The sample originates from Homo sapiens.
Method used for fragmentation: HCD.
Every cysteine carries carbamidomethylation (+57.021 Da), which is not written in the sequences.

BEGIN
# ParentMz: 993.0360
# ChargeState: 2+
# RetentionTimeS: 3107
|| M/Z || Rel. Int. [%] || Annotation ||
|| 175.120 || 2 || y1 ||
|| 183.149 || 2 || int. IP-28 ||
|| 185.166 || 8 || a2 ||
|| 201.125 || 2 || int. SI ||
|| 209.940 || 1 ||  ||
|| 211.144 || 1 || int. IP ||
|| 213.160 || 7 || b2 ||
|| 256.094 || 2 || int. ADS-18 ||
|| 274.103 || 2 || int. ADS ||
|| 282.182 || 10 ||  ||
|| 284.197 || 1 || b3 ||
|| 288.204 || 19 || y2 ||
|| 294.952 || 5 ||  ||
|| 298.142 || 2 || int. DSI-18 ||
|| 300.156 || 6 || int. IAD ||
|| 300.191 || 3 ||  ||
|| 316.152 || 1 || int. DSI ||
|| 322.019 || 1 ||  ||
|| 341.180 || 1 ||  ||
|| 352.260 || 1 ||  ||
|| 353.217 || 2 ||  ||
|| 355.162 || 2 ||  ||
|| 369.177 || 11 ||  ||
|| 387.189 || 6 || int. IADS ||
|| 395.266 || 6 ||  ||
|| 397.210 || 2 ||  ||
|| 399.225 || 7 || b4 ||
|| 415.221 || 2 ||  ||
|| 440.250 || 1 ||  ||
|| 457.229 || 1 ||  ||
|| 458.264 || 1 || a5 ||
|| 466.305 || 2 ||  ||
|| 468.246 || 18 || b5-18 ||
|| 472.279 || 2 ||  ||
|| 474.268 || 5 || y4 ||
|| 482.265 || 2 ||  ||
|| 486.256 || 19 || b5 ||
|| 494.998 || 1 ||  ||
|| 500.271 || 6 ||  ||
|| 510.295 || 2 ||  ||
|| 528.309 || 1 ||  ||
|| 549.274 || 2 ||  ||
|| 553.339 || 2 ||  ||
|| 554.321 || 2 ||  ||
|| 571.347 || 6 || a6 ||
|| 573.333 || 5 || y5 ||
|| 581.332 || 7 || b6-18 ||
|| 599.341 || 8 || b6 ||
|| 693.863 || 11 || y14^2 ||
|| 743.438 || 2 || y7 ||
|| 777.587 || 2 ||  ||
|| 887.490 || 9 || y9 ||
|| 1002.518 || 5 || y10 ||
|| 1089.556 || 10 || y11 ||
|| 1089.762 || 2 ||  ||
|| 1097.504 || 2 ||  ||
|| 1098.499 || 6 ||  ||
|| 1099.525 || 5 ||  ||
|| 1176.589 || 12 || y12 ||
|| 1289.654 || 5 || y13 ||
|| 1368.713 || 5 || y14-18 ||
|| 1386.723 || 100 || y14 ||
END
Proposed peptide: VIADSIPLSSDGSAVVADLR - almost certain, 99%
PTMs: none; Chemical formula: C85H145N23O31; Share of listed intensity explained: 76%; Bonds covered: 15 of 19; Protein match: Small RNA 2'-O-methyltransferase (HENMT1, Q5T8I9); Location: 365-384; Neutral mass: 1984.057 Da; Residues the ladder does not order: V1-I2, G12-S13, A14-V15, A17-D18